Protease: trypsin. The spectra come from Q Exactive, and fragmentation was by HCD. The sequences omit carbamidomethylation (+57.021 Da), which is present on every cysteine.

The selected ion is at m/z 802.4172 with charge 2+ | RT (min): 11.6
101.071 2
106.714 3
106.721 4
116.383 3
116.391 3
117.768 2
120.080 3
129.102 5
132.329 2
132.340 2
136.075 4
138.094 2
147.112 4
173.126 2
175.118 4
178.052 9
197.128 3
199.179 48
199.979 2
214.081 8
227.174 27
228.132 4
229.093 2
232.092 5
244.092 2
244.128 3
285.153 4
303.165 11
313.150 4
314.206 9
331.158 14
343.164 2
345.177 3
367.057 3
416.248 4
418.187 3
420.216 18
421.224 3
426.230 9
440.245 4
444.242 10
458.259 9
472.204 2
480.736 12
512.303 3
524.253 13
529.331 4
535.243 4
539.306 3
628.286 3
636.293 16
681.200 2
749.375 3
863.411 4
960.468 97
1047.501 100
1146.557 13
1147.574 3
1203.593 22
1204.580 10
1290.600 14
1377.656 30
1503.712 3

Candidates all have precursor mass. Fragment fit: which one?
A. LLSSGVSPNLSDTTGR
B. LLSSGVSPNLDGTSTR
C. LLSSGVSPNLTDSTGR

Candidate C.

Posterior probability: 99%
Peaks accounted for: y1 = 175.12, a2 = 199.18, internal SSG-H2O = 214.08, b2 = 227.17, internal NL = 228.13, internal SSG = 232.09, internal SGV = 244.13, b3 = 314.21, internal SSGV = 331.16, internal LSSG = 345.18, y4 = 420.22, internal PNLT = 426.23, b5-H2O = 440.25, b5 = 458.26, y9^2 = 480.74, y10^2 = 524.25, y5 = 535.24, internal PNLTDS = 628.29, y6 = 636.29, y7 = 749.38, y8 = 863.41, y9 = 960.47, y10 = 1047.50, y11 = 1146.56, y12 = 1203.59, y14 = 1377.66